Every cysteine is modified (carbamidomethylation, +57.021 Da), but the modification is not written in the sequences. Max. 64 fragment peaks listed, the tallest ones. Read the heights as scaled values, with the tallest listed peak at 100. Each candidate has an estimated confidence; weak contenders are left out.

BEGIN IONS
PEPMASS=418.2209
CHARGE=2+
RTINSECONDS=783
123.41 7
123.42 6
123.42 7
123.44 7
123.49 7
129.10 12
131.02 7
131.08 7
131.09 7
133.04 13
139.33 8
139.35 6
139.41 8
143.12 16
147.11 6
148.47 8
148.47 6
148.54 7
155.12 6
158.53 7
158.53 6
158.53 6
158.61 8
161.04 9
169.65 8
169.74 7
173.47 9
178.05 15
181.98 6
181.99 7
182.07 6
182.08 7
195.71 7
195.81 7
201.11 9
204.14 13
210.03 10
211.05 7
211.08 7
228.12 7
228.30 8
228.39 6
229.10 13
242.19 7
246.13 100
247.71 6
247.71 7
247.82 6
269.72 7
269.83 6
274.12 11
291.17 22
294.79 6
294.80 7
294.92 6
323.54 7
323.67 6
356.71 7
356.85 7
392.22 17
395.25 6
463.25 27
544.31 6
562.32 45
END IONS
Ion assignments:
147.11  y1+
204.14  y2+
291.17  y3+
392.22  y4+
463.25  y5+
562.32  y6+
274.12  b2+
129.10  y1-H2O+
544.31  y6-H2O+
133.04  a1+
246.13  a2+
ID: CIVATSGK (prob. 99%)
Modified residues: only the fixed ones
Theoretical neutral mass: 834.4269 Da
Error: +0.4 ppm
Intensity explained: 41%
Cleavages seen: 6 of 7
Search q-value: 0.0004
Observed mass: 834.427 Da
Order not fixed by the main ion series: C1-I2

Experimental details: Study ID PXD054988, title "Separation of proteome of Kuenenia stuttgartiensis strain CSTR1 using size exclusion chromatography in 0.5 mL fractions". Sample organism: Candidatus Kuenenia stuttgartensis. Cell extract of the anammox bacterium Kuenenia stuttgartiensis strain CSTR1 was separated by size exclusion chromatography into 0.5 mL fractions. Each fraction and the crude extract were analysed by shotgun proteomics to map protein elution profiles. Sample details: run type: fraction series; strain: CSTR1; material: cell extract; extract: size exclusion fraction F18 (0.5 mL); fraction: F18. Enzymatic digestion was performed using trypsin. Precursors were fragmented using HCD; instrument: Orbitrap Fusion.